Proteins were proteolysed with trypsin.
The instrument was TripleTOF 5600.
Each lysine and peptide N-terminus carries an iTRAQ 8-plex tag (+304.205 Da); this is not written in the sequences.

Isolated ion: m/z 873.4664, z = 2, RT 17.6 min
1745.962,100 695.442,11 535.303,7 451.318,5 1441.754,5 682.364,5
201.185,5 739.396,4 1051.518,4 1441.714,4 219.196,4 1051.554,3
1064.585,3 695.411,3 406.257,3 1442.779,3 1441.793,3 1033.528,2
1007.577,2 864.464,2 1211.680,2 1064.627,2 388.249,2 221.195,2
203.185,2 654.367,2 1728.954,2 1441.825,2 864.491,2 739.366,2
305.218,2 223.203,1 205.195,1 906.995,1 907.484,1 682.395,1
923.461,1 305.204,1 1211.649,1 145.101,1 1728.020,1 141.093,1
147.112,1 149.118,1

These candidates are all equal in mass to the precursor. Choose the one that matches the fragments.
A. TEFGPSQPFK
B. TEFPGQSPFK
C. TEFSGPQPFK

Result: A, TEFGPSQPFK.

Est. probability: 0.99
Ions assigned:
406.257	b1
451.318	y1
535.303	b2
654.367	a3
682.364	b3
695.442	y3
739.396	b4
864.491	prec-H2O 2+
923.461	b6
1007.577	y6
1033.528	b7-H2O
1051.554	b7
1064.585	y7
1211.680	y8
1745.962	prec